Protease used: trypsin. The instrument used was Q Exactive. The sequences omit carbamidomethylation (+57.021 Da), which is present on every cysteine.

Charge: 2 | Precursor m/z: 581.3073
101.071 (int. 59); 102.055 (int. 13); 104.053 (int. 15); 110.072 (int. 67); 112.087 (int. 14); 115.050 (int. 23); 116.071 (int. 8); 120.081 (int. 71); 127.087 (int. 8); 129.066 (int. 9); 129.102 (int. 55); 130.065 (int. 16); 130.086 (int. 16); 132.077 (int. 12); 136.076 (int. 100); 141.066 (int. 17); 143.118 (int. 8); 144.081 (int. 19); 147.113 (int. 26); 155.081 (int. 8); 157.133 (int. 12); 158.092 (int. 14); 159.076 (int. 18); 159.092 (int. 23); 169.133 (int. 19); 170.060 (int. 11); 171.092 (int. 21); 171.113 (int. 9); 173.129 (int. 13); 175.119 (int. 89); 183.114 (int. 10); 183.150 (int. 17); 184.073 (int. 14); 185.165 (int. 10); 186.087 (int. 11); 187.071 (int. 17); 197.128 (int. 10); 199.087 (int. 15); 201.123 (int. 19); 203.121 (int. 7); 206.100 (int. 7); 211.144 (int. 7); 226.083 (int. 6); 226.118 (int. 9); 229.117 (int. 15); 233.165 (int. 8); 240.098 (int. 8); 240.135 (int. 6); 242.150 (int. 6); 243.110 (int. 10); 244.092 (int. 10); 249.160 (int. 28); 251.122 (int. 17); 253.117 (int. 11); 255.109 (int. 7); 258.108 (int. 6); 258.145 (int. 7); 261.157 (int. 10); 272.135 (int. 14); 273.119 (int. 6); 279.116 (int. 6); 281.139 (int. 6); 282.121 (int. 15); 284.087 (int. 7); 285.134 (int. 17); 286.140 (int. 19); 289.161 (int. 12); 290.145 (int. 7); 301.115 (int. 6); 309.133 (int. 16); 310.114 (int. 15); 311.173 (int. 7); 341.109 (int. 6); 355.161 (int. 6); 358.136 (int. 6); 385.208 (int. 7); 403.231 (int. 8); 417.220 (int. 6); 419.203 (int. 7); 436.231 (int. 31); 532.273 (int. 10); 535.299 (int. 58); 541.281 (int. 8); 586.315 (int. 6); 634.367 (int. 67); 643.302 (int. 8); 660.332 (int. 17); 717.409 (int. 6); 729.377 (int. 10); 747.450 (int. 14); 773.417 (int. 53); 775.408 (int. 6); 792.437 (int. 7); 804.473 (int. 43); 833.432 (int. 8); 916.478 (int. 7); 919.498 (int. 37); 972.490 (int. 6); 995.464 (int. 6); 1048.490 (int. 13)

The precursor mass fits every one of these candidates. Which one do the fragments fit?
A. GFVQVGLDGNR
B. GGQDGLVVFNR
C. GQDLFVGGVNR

Final answer: B, GGQDGLVVFNR.

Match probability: 99%
Annotation: y1 at 175.119, Imm-F at 120.081, y5 at 634.367, Imm-Q at 101.071, y4 at 535.299, y7 at 804.473, y8 at 919.498, y3 at 436.231, b2 at 115.050, internal DGL at 286.140, Imm-R-NH3 at 112.087, y1-NH3 at 158.092, y6 at 747.450, y2-NH3 at 272.135, y2 at 289.161, b3 at 243.110, internal DGLV at 385.208, y3-NH3 at 419.203, b3-NH3 at 226.083, b4 at 358.136, internal GQD at 301.115, b4-NH3 at 341.109